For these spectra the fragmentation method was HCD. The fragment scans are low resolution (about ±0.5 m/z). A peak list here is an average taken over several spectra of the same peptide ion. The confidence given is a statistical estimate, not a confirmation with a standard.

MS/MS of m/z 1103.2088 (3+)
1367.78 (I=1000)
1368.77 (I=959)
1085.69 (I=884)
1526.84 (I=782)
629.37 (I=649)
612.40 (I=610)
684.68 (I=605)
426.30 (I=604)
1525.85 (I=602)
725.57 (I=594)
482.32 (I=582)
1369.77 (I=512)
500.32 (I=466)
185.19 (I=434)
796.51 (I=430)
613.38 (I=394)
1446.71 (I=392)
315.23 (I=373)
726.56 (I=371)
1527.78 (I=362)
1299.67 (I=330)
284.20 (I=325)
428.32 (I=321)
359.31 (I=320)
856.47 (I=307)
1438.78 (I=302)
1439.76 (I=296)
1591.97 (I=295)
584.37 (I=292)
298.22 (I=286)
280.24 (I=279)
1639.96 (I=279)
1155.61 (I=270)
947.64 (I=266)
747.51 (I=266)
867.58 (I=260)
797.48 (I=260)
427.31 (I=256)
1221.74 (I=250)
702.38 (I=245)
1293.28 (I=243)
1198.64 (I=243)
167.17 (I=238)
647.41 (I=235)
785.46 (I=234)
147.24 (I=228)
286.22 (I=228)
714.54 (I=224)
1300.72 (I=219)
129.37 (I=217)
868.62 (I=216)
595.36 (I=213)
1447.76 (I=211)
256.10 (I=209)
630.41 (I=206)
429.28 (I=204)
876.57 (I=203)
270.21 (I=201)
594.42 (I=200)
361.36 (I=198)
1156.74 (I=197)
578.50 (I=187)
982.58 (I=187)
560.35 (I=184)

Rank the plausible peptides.
1) PSIQWIAASDLEDATAISAPDAHAEAWETLK, 0.98

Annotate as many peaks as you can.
{"y_1+": 147.24, "b_2-H2O+": 167.17, "b_2+": 185.19, "a_3+": 270.21, "b_3-H2O+": 280.24, "b_3+": 298.22, "y_3+": 361.36, "b_4+": 426.30, "y_10++": 578.50, "a_5+": 584.37, "b_5-H2O+": 594.42, "b_5-NH3+": 595.36, "b_5+": 612.40, "y_12++": 684.68, "b_6+": 725.57, "y_6+": 747.51, "y_22+++": 785.46, "b_7+": 796.51, "b_7+ isotope": 797.48, "b_8+": 867.58, "y_7+": 876.57, "y_8+": 947.64, "y_10+": 1155.61, "y_10+ isotope": 1156.74, "y_12+": 1367.78, "y_12+ isotope": 1368.77, "y_13+": 1438.78, "y_13+ isotope": 1439.76, "y_14+": 1525.85}

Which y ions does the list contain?
y1, y3, y6, y7, y8, y10, y12, y13, y14 and y22.